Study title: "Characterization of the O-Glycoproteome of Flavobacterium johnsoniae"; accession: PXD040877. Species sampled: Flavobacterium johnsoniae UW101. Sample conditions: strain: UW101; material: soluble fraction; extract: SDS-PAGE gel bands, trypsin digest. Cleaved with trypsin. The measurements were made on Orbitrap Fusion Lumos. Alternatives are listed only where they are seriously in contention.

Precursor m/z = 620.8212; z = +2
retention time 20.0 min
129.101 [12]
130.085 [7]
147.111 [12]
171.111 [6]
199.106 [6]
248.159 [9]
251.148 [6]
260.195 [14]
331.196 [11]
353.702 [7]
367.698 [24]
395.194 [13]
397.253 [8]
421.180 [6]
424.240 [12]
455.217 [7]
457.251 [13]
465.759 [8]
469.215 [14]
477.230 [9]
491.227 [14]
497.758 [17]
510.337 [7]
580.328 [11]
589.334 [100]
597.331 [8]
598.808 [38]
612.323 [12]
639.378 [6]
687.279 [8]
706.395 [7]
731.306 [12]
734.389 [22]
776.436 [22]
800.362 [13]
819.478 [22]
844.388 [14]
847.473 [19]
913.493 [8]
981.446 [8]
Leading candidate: [+26.0157]-TAEHHEIHLK (0.85)
Mods: an acetaldehyde adduct on the N-terminus
Mass error: -6.6 ppm
Intensity explained: 30%
From protein: YCII-related domain-containing protein (Fjoh_0280, A5FNA3)
Species: Flavobacterium johnsoniae
Order not shown by the fragments: T1-A2
Labelled peaks: y6 at 776.436 | b7 at 844.388 | y2 at 260.195 | b8^2 at 491.227 | y7^2 at 457.251 | y1 at 147.111 | y1-H2O at 129.101 | b6 at 731.306 | b8 at 981.446 | y3 at 397.253 | y7 at 913.493 | y4 at 510.337 | y1-NH3 at 130.085 | y5 at 639.378 | a2 at 171.111 | b2 at 199.106